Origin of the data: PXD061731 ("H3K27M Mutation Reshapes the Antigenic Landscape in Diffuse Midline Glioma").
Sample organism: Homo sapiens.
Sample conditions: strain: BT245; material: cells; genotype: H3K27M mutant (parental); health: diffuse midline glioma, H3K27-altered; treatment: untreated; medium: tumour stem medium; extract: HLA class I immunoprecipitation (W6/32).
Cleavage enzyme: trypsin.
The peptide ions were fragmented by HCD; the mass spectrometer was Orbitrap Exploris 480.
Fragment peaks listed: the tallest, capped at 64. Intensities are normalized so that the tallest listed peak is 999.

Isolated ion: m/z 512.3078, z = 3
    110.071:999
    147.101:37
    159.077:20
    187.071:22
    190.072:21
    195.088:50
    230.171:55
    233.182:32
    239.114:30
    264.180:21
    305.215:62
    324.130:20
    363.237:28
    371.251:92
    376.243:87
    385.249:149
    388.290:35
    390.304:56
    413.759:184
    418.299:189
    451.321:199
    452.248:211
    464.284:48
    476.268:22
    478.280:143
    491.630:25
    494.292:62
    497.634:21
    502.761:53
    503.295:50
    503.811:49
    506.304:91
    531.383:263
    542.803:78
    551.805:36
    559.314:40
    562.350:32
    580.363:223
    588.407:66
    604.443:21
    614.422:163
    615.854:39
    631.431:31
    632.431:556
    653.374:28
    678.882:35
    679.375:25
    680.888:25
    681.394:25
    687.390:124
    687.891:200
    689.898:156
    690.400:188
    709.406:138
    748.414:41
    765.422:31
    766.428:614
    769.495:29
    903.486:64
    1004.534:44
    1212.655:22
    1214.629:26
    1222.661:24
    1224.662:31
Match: [TMTpro]-IITHGEEK[TMTpro]
Estimated confidence: 99%
Other possibilities: -
Molecular formula: C56[13C]14H117N13[15N]4O20; Mass error: +0.2 ppm; Share of listed intensity explained: 73%; Bond coverage: 7 of 7; Source protein: Myosin regulatory light chain 2, ventricular/cardiac muscle isoform (MYL2, P10916); Species: Homo sapiens; Precursor neutral mass: 1533.902 Da; Specificity: one end was not made by the enzyme
Fragment assignments:
- H immonium, 110.071
- int. GE-CO, 159.077
- int. GE, 187.071
- int. HG, 195.088
- int. TH, 239.114
- whole tag, 305.215
- int. HGE, 324.130
- b4-H2O 2+, 376.243
- b4 2+, 385.249
- a1, 390.304
- b5 2+, 413.759
- b1, 418.299
- y1, 451.321
- y5 2+, 452.248
- b6 2+, 478.280
- parent-H2O 3+, 506.304
- b2, 531.383
- b7 2+, 542.803
- y7 2+, 559.314
- y2-H2O, 562.350
- y2, 580.363
- b3-H2O, 614.422
- b3, 632.431
- y3, 709.406
- y4-H2O, 748.414
- y4, 766.428
- b4, 769.495
- y5, 903.486
- y6, 1004.534